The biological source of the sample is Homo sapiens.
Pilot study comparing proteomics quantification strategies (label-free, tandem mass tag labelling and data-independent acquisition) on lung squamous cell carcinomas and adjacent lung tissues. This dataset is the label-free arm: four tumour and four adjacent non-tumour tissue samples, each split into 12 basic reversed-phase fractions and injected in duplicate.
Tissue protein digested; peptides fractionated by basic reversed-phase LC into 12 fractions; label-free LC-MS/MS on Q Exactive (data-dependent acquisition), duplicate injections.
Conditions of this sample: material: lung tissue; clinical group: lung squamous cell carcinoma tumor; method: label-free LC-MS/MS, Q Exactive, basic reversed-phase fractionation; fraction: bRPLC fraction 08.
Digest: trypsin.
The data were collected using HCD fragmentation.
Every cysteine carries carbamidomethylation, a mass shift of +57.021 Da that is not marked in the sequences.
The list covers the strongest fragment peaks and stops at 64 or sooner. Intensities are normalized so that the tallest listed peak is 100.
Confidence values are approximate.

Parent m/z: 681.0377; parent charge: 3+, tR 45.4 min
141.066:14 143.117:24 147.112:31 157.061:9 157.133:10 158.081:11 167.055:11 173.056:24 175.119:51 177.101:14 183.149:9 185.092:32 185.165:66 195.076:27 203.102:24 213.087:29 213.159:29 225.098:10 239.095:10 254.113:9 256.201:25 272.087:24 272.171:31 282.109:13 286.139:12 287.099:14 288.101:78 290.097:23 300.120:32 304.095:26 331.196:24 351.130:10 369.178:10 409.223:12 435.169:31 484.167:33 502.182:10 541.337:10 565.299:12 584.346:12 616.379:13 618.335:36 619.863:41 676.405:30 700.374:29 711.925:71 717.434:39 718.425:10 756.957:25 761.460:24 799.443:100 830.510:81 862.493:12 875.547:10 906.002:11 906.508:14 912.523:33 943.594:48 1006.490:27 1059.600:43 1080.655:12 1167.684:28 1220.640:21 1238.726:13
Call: ETSSDVALASHILTALREK
Confidence in the match: 99%
Also possible: none close
PTMs: none
Precursor mass error: +3.0 ppm
Explained intensity: 38%
Cleavages seen: 13 of 18
Observed mass: 2040.091 Da
Stretches of unproven order: E1-T2, S4-D5, A15-E18
Matched peaks: {"y1": 147.112, "a2": 203.102, "b2-H2O": 213.087, "int(SSD-H2O)": 272.087, "int(DVA)": 286.139, "int(SSD)": 290.097, "b3-H2O": 300.120, "b5-H2O": 502.182, "y10++": 584.346, "y5": 616.379, "y11++": 619.863, "y12++": 676.405, "y13++": 711.925, "y6": 717.434, "y14++": 761.460, "y7": 830.510, "y16++": 862.493, "y17++": 906.002, "y17++ M+1": 906.508, "y8": 943.594, "y9": 1080.655, "y10": 1167.684, "y11": 1238.726}